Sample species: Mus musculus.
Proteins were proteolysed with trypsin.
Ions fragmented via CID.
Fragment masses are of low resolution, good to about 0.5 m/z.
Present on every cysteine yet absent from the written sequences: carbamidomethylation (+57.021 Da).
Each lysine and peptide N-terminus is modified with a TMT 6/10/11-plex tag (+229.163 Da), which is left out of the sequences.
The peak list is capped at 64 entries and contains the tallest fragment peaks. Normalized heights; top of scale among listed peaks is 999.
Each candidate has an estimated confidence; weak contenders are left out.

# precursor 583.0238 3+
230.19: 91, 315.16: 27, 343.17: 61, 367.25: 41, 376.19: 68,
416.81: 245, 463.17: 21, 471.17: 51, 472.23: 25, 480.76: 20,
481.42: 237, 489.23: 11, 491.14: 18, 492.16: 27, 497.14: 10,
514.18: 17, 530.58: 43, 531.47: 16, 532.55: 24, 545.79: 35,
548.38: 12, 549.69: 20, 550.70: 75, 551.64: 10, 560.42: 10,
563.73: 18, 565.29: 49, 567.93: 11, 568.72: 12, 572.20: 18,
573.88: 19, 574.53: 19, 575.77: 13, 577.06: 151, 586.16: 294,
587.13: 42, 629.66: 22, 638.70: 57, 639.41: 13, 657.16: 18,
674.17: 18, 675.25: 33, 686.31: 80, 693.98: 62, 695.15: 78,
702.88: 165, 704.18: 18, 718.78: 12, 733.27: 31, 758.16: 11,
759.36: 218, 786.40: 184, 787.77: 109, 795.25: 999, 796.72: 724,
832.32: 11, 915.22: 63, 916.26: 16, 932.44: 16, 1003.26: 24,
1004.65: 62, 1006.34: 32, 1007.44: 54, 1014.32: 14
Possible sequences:
1. LQDAEEVKK, probability 99%
PTMs: only the fixed ones
Chemical formula: C69[13C]12H138N15[15N]3O23
Bond coverage: 8 of 8
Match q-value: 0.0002
Observed mass: 1746.050 Da
Order not fixed by the main ion series: none
Ion assignments: a1 (315.16) | b1 (343.17) | y2(2+) (367.25) | y1 (376.19) | y3(2+) (416.81) | b2 (471.17) | y4(2+) (481.42) | y5(2+) (545.79) | prec-H2O(3+) (577.06) | b3 (586.16) | b3 13C (587.13) | y7(2+) (638.70) | b8(2+) (686.31) | y8(2+) (702.88) | y2 (733.27) | b5 (786.40) | b6 (915.22) | b6 13C (916.26)